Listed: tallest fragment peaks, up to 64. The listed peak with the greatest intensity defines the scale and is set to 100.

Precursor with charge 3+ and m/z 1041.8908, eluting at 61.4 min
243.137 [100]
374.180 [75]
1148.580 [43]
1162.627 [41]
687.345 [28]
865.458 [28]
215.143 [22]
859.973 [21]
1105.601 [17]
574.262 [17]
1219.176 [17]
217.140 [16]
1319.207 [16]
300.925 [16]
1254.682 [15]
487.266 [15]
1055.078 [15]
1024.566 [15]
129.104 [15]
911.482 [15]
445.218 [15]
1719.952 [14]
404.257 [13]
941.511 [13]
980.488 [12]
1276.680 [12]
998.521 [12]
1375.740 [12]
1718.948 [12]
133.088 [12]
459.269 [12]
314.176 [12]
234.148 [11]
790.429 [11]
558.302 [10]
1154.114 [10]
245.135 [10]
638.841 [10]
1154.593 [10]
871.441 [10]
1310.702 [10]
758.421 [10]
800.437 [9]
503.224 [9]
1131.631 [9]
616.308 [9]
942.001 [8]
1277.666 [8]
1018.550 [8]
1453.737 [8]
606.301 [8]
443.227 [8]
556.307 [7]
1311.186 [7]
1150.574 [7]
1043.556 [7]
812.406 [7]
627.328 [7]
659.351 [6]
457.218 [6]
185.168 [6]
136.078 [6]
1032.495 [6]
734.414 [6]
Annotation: 129.104 y(1)-H2O, 136.078 Imm-Y, 215.143 a(2), 217.140 int. MI-CO, 234.148 y(2), 243.137 b(2), 245.135 int. MI, 314.176 int. IEA, 374.180 b(3), 404.257 y(4), 445.218 int. MIEA, 459.269 a(4), 487.266 b(4), 503.224 int. EMIE, 616.308 b(5), 638.841 y(13)^2, 659.351 a(6), 687.345 b(6), 734.414 y(8), 800.437 b(7), 859.973 y(17)^2, 865.458 y(9), 941.511 y(18)^2, 980.488 y(10), 998.521 y(19)^2, 1055.078 y(20)^2, 1105.601 y(21)^2, 1148.580 y(12), 1154.114 y(22)-NH3^2, 1162.627 y(22)^2, 1219.176 y(23)^2, 1254.682 y(24)^2, 1276.680 y(13), 1310.702 y(25)-NH3^2, 1311.186 b(24)^2, 1319.207 y(25)^2, 1375.740 y(14), 1718.948 y(17), 1719.952 y(17)+i
Peptide call: LEMIEAINTLNYPVFVKPAN(deam)MGSSVGISK
Chance of being right: 99%
Theoretical neutral mass: 3122.6032 Da; Share of listed intensity explained: 76%; Bonds covered: 20 of 28; Protein match: D-alanine--D-alanine ligase (ddl, A0A1D2KKK7); Organism: Brochothrix thermosphacta; Neutral mass: 3122.651 Da

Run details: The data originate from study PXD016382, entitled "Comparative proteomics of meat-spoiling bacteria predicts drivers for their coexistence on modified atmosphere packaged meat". Five meat-spoiling bacteria (Brochothrix thermosphacta and four lactic acid bacteria of the genera Carnobacterium and Leuconostoc) were grown in a meat simulation medium under constant aeration with air, 100% N2, 30% CO2/70% O2 or 30% CO2/70% N2. The study asks how oxygen and carbon dioxide reshape each species' proteome, using label-free quantitative proteomics of exponential-phase cells from triplicate cultures. Sample conditions: material: bacterial cells; medium: meat simulation medium; time: exponential growth phase. The protease used was trypsin. The fragmentation method was HCD, and the measurements were made on Q Exactive HF-X.